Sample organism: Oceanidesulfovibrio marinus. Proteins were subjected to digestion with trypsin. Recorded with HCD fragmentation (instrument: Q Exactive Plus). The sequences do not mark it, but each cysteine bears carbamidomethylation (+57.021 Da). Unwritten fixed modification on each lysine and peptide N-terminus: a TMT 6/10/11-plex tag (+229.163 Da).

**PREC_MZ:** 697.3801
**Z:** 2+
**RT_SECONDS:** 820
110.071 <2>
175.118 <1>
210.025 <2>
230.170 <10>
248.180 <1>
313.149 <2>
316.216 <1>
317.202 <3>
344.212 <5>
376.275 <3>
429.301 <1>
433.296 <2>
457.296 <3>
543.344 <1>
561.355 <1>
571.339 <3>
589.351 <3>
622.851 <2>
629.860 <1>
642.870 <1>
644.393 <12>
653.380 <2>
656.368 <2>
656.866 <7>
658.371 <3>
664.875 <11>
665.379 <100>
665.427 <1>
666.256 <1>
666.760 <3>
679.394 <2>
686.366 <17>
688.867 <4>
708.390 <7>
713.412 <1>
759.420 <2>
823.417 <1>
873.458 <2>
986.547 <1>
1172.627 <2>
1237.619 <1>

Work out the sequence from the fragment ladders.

The precursor ion at m/z 697.3801 carries charge 2+, so its neutral mass is 1392.746 Da.

The y ions, taken from the C-terminus, build up from water plus a proton (19.018):
y1 376.275: +357.257 = K(+229.16)
y2 433.296: +57.021 = G
y3 561.355: +128.059 = Q
y4 708.390: +147.035 = M(+15.99)
y5 823.417: +115.027 = maybe D
Gap between the last y ion and the whole peptide (MH+): 570.34 = residues left unassigned

b ions read from the N-terminal end; the starting point is a proton (1.007):
b1 344.212: +343.205 = N with the terminal +229.16
b2 457.296: +113.084 = L/I
b3 571.339: +114.043 = N
b4 686.366: +115.027 = maybe D

From these steps alone: NLN[gap 115.027]M[Oxidation]QGK. L is written for L/I.

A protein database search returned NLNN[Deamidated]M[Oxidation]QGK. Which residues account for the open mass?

N[Deamidated] weighs 115.027, for the gap of 115.027.
Calculated mass 1392.744 Da; observed 1392.746 Da.

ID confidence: secure
Matched peaks:
precursor-64^2	665.379
b4	686.366
y4-64	644.393
whole tag	230.170
y4	708.390
b1	344.212
precursor-17^2	688.867
b3	571.339
b2	457.296
a4	658.371
y1	376.275
y6-64	873.458
y5-64	759.420
y2	433.296
y5	823.417
y3	561.355
a1	316.216
a2	429.301
a3	543.344
y7-64	986.547